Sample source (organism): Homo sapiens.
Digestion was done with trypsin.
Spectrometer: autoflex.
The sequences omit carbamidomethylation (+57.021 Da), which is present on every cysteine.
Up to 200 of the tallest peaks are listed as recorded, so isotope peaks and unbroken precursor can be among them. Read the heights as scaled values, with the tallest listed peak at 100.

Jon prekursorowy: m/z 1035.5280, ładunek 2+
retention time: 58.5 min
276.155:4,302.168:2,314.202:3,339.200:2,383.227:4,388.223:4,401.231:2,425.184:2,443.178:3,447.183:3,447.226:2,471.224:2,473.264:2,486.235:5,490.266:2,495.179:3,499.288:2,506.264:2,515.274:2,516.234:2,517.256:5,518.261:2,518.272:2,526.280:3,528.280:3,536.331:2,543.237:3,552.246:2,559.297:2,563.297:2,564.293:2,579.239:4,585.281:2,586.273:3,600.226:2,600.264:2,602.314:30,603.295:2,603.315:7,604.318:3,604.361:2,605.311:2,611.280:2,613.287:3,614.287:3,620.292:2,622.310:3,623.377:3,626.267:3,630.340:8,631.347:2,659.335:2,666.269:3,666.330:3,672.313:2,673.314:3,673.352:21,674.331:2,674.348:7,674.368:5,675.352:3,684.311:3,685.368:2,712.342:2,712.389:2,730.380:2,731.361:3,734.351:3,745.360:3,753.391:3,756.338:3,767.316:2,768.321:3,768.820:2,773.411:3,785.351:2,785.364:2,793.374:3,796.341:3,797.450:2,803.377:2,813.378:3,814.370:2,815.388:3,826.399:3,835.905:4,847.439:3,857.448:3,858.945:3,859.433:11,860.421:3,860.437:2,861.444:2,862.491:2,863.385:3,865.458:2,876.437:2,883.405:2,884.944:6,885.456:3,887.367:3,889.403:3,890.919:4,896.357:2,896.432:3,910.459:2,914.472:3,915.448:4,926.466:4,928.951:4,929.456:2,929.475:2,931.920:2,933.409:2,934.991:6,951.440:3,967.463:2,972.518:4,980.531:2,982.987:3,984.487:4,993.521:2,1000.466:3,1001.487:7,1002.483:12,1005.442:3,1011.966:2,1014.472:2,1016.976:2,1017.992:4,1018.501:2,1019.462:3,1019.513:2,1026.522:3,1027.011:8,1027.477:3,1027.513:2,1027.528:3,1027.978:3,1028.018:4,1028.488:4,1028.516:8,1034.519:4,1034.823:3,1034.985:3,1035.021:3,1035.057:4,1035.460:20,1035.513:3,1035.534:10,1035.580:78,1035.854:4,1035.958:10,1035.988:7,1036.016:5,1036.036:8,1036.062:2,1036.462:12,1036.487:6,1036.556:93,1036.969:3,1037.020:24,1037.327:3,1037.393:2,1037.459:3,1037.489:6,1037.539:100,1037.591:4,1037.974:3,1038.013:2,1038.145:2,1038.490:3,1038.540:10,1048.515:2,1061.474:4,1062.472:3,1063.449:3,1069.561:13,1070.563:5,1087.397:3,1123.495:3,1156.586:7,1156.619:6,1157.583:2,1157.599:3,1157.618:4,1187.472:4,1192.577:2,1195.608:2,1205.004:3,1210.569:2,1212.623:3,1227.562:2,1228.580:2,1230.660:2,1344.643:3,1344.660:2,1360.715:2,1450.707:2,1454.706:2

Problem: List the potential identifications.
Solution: TTVVNDNGLSPIWAPTQEK
P(correct): 99%

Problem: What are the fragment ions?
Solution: 276.155 y2, 302.168 b3, 383.227 b4-18, 401.231 b4, 515.274 b5, 526.280 y9-18^2, 585.281 y5-17, 602.314 y5, 603.315 y5 isotope, 604.318 y5 2nd isotope, 613.287 b6-17, 673.352 y6, 826.399 y15-18^2, 859.433 y7, 860.437 y7 isotope, 861.444 y7 2nd isotope, 876.437 y16-17^2, 884.944 y16^2, 896.432 b9-18, 914.472 b9, 972.518 y8, 1001.487 b10, 1026.522 parent-18^2, 1027.011 parent-17^2, 1027.513 parent-17^2 isotope, 1028.018 parent-17^2 2nd isotope, 1028.516 parent-17^2 3rd isotope, 1035.534 parent^2, 1069.561 y9, 1070.563 y9 isotope, 1156.586 y10, 1157.583 y10 isotope, 1157.599 y10 isotope, 1450.707 b14-18